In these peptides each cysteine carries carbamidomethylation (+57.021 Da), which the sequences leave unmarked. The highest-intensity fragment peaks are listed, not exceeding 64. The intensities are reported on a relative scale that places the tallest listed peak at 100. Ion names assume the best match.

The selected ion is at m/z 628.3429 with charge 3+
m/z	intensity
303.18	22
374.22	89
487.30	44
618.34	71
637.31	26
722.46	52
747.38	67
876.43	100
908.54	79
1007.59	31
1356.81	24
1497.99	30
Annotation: 303.18 (y3) | 374.22 (y4) | 487.30 (y5) | 618.34 (y6) | 747.38 (y7) | 876.43 (y8) | 722.46 (b8) | 908.54 (b9)
Proposed peptide: ALGLKPAAWVEEMLAAGR 0.90
Chemical formula: C85H139N23O23S; Theoretical neutral mass: 1882.0135 Da; Precursor mass error: -3.5 ppm; Explained intensity: 83%; Observed mass: 1882.007 Da

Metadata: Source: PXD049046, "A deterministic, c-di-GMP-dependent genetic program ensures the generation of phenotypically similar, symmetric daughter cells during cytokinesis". Material from Myxococcus xanthus was analysed. Conditions of this sample: material: cells; treatment: biotin 100 µM and cephalexin 35 µg/ml; time: 4 h; medium: 1% CTT liquid medium; extract: streptavidin enrichment of biotinylated proteins, on-bead tryptic digest. Protein cleavage by trypsin. Fragmentation was carried out by HCD, with Orbitrap Exploris 480 as the instrument.